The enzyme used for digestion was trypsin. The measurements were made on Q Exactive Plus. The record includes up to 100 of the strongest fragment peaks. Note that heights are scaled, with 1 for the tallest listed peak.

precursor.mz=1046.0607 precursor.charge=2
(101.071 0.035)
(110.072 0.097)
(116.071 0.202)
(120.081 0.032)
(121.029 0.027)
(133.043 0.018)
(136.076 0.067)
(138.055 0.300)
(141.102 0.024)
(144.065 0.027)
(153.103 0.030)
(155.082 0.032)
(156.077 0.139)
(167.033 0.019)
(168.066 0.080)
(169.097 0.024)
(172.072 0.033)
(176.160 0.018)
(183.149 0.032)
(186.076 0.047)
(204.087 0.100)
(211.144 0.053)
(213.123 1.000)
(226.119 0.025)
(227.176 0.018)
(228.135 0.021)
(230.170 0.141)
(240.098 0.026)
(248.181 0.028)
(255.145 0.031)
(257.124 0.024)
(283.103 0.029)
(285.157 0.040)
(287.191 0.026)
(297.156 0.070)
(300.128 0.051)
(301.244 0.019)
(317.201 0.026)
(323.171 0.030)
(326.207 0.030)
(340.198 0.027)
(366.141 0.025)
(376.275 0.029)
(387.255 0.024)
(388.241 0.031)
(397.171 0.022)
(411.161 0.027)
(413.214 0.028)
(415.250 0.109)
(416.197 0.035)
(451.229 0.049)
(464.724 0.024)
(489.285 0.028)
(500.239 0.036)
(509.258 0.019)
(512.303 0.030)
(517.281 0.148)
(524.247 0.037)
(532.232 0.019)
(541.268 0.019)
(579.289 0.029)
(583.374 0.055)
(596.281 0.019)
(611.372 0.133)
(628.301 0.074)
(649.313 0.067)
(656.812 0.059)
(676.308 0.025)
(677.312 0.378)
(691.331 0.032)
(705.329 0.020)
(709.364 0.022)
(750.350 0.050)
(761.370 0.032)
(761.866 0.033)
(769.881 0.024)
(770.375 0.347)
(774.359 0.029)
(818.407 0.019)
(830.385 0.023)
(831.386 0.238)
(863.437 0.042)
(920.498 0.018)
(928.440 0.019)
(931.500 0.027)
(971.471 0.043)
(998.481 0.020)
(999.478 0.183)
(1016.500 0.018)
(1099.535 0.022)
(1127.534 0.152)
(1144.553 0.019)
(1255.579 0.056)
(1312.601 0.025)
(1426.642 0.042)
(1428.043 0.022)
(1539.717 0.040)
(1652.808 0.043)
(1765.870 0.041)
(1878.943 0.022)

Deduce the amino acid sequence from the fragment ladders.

Precursor m/z 1046.0607, charge 2+, neutral mass 2090.107 Da.

y ladder, starting at 19.018 for water plus a proton, read from the C-terminus:
y1 116.071: +97.053 = P
y2 213.123: +97.052 = P
y3 326.207: +113.084 = L/I
Intact peptide (MH+) less the final y ion: 1764.91 = an unassigned stretch

b ladder, read from the N-terminal end, beginning with a proton (1.007):
b1 317.201: +316.194 = S with the terminal +229.16
b2 388.241: +71.040 = A
b3 517.281: +129.040 = E
b4 677.312: +160.031 = C(+57.02)
b5 774.359: +97.047 = P
b6 831.386: +57.027 = G
b7 928.440: +97.054 = P
b8 999.478: +71.038 = A
b9 1127.534: +128.056 = Q
b10 1255.579: +128.045 = Q
b11 1312.601: +57.022 = G
b12 1426.642: +114.041 = N
b13 1539.717: +113.075 = L/I
b14 1652.808: +113.091 = L/I

Joining the ladders at b 1652.808 and y 326.207: 113.11 = L/I

Calculated mass 2090.103 Da; matched peptide (+229.16)-SAEC(+57.02)PGPAQQGNLLILPP. The mass differences alone cannot distinguish L from I.

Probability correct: 0.99
Assignments:
116.071 → y(1)
213.123 → y(2)
326.207 → y(3)
317.201 → b(1)
388.241 → b(2)
517.281 → b(3)
677.312 → b(4)
774.359 → b(5)
831.386 → b(6)
928.440 → b(7)
999.478 → b(8)
1127.534 → b(9)
1255.579 → b(10)
1312.601 → b(11)
1426.642 → b(12)
1539.717 → b(13)
1652.808 → b(14)
489.285 → a(3)
649.313 → a(4)
1099.535 → a(9)
141.102 → int(PA-CO)
155.082 → int(PG)
169.097 → int(PA)
172.072 → int(GN)
183.149 → int(LP-CO)
211.144 → int(LP)
226.119 → int(GPA)
227.176 → int(LL)
228.135 → int(NL)
257.124 → int(QQ)
285.157 → int(GNL)
297.156 → int(PAQ)
300.128 → int(QGN)
323.171 → int(PGPA)
413.214 → int(QGNL)
451.229 → int(PGPAQ)
579.289 → int(PGPAQQ)
596.281 → int(PAQQGN)
101.071 → immonium Q
133.043 → immonium C(cam)
230.170 → cleaved tag